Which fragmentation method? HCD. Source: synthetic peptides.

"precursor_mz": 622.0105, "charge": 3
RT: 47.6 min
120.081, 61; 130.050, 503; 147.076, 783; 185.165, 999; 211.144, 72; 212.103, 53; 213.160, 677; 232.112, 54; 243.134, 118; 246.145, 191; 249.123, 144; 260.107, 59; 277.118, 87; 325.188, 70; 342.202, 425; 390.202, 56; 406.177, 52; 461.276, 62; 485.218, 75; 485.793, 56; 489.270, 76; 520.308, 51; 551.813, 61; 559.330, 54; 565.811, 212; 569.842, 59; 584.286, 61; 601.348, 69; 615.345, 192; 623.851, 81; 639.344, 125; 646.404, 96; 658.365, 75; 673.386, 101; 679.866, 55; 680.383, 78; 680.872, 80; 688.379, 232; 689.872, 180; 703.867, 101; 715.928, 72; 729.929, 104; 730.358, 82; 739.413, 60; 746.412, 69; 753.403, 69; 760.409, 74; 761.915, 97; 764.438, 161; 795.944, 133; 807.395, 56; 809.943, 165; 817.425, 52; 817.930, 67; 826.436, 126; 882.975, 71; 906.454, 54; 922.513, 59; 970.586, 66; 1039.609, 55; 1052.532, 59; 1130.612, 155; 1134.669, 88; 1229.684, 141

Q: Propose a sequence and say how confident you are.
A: VLEFPLLKGHPNLC(+57.02)VQ
How sure: near certain, 99%

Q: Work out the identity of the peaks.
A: y1 147.076, y2 246.145, y3 406.177, y6 730.358, y9 1052.532, y12 2+ 688.379, y13 2+ 761.915, y14 2+ 826.436, y15 2+ 882.975, b2 213.160, b3 342.202, b4 489.270, b10 1134.669, b12 2+ 673.386, b13 2+ 729.929, b14 2+ 809.943, y1-NH3 130.050, y12-NH3 2+ 679.866, y13-NH3 2+ 753.403, y14-H2O 2+ 817.425, y14-NH3 2+ 817.930, b10-NH3 2+ 559.330, a2 185.165, a4 461.276, int(PL) 211.144, int(PN) 212.103, int(C(+57.02)V-CO) 232.112, int(LE) 243.134, int(EF-CO) 249.123, int(C(+57.02)V) 260.107, int(EF) 277.118, int(PNL) 325.188, int(LEF) 390.202, int(PNLC(+57.02)) 485.218, int(PNLC(+57.02)V) 584.286, int(PLLKGH) 646.404, imm(F) 120.081

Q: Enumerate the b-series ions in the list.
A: b2, b3, b4, b10, b12, b13 and b14.

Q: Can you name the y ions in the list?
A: y1, y2, y3, y6, y9, y12, y13, y14 and y15.

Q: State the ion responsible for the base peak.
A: The peak at m/z 185.165 is assigned to a2, which represents the first 2 residues (VL), charge 1+, minus CO.

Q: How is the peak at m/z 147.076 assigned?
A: m/z 147.076 is due to y1, that is, the last residue (Q), charge 1+.